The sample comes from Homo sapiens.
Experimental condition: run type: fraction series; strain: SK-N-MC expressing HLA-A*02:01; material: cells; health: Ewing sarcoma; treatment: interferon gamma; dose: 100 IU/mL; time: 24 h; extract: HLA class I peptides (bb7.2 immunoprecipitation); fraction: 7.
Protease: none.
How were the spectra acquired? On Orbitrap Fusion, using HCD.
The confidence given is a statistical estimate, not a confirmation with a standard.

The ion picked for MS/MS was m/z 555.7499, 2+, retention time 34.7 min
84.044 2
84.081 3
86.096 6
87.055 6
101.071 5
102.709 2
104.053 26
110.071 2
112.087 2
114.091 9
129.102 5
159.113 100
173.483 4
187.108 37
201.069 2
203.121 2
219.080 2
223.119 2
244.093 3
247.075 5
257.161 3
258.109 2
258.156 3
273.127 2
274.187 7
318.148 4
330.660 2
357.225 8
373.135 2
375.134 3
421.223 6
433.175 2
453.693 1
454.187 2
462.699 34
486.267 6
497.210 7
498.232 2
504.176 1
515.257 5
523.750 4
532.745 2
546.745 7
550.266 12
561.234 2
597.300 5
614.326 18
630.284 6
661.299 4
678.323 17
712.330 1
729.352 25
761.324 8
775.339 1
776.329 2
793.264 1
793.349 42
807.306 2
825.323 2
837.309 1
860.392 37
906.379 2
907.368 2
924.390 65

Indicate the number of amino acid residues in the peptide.
The peptide is 9 residues long.

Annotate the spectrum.
274.187 is y2 +RV | 421.223 is y3 +M[Oxidation] | 550.266 is y4 +E | 678.323 is y5 +Q | 793.349 is y6 +D | 924.390 is y7 +M | 462.699 is y7^2 | 187.108 is b2 +SV | 318.148 is b3 +M | 433.175 is b4 +D | 561.234 is b5 +Q | 837.309 is b7 +EM[Oxidation] | 497.210 is b8^2 +R | 257.161 is y2-NH3 | 357.225 is y3-CH4SO | 486.267 is y4-CH4SO | 614.326 is y5-CH4SO | 661.299 is y5-NH3 | 330.660 is y5-H2O^2 | 729.352 is y6-CH4SO | 775.339 is y6-H2O | 776.329 is y6-NH3 | 860.392 is y7-CH4SO | 906.379 is y7-H2O | 907.368 is y7-NH3 | 453.693 is y7-H2O^2 | 454.187 is y7-NH3^2 | 159.113 is a2 | 523.750 is precursor-CH4SO^2 | 546.745 is precursor-H2O^2 | 219.080 is int. MD-CO | 244.093 is int. DQ | 247.075 is int. MD | 258.109 is int. QE | 373.135 is int. DQE | 375.134 is int. MDQ | 504.176 is int. MDQE | 84.044 is Imm-E-H2O | 101.071 is Imm-Q | 104.053 is Imm-M | 112.087 is Imm-R-NH3

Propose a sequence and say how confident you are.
{"SVMDQEM[Oxidation]RV": 0.99}

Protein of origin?
Mitotic spindle assembly checkpoint protein MAD1 (MAD1L1, Q9Y6D9), residues 172 to 180.